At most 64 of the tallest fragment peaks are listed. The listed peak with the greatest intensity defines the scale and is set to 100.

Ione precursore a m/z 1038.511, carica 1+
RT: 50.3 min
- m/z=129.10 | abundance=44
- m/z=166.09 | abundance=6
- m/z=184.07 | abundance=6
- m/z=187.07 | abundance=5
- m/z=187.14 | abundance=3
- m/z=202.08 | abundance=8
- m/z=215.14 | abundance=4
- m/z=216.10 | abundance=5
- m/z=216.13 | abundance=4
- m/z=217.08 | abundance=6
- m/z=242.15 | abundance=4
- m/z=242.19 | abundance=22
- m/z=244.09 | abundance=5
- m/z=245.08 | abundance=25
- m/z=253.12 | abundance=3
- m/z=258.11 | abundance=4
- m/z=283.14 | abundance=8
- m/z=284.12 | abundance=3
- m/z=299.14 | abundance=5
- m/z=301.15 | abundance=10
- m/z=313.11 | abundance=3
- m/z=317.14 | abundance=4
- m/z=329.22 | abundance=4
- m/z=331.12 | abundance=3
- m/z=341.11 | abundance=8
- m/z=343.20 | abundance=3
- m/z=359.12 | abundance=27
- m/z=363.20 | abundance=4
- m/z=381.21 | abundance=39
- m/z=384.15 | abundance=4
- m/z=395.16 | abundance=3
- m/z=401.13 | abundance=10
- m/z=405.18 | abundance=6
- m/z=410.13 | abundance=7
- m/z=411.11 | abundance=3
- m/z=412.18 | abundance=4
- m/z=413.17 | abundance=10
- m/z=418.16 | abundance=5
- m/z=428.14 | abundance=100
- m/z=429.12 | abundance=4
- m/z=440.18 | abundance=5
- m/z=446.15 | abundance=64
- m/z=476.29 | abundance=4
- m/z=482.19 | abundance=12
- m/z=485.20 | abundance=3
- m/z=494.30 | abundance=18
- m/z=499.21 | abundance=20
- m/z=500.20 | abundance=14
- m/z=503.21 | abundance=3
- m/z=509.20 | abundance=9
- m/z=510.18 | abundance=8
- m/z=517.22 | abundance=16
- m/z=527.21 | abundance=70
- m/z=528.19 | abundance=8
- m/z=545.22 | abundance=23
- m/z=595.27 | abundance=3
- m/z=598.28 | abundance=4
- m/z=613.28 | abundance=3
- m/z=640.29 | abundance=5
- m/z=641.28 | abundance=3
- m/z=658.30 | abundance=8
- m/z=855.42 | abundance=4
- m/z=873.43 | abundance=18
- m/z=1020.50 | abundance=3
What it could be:
  DENSVIKSF, probability 0.99
Formula: C45H71N11O17; Intensity explained: 71%; Bonds covered: 7 of 8; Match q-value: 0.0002; Protein match: Nucleolar protein 11 (NOL11, Q9H8H0); Protein positions: 199-207; Organism: Homo sapiens; Neutral mass: 1037.504 Da; Residues the ladder does not order: D1-E2
Assignments:
  428.14 b4-H2O
  527.21 b5-H2O
  446.15 b4
  381.21 y3
  359.12 b3
  245.08 b2
  545.22 b5
  242.19 int(IK)
  873.43 b8
  494.30 y4
  517.22 a5
  301.15 int(NSV)
  202.08 int(NS)
  658.30 b6
  528.19 b5-NH3
  283.14 int(NSV-H2O)
  217.08 a2
  184.07 int(NS-H2O)
  166.09 y1
  216.10 int(EN-CO)
  640.29 b6-H2O
  244.09 int(EN)
  418.16 a4
  216.13 int(KS)
  855.42 b8-H2O
  476.29 y4-H2O
  429.12 b4-NH3
  363.20 y3-H2O
  329.22 int(IKS)
  253.12 y2
  641.28 b6-NH3
  331.12 a3
  1020.50 parent-H2O

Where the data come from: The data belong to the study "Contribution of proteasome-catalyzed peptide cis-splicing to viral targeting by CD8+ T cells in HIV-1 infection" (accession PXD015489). Taxon: Homo sapiens. Cells lysed, HLA-I complexes immunoprecipitated with W6/32, peptides acid-eluted, RP-HPLC fractionated (odd/even pools without beta2-microglobulin), label-free LC-MS/MS on Orbitrap Fusion Lumos with de novo sequencing. Sample conditions: strain: C8166; material: T cell line cells; treatment: uninfected; extract: HLA class I-bound peptides (W6/32 immunoprecipitation). Note that the peptides were measured with no protease digestion. Run on Orbitrap Fusion Lumos.